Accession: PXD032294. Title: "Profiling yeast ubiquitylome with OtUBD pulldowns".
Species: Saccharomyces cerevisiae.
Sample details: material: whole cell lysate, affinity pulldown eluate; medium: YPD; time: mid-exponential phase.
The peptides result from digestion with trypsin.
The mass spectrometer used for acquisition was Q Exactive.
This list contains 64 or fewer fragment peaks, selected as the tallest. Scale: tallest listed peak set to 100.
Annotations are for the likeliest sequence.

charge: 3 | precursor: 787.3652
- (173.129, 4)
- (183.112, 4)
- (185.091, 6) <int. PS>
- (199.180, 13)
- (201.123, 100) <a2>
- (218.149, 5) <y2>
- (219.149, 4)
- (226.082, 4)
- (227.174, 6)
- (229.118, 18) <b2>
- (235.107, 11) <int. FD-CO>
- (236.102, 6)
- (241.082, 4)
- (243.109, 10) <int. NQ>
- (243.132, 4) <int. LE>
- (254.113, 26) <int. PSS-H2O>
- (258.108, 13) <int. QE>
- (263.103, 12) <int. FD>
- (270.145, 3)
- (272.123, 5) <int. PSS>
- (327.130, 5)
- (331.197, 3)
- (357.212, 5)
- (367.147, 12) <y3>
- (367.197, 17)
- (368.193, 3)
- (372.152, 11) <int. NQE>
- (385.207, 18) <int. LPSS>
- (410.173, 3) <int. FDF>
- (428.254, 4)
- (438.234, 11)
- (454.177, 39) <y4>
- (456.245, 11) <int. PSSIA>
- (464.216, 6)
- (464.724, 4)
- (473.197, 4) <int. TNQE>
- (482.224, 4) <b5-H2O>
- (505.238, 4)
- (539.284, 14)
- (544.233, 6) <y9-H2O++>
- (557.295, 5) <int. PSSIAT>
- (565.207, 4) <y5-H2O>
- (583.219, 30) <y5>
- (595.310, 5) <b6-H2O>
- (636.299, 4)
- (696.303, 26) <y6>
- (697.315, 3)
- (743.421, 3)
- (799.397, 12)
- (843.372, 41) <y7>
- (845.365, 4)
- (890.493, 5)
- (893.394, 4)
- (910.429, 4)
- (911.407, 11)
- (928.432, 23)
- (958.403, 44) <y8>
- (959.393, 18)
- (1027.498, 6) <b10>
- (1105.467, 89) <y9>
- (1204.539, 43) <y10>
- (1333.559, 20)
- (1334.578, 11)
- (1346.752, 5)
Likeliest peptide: DLPSSIATNQEVFDFLESC[Methylthio]AK (very strong)
Elemental formula: C102H158N24O36S2; Precursor error: +1.1 ppm; Protein match: Homocitrate dehydratase, mitochondrial (ACO2, P39533); Measured neutral mass: 2359.074 Da; Order taken from the database: D1-L2, P3-Q10, A20-K21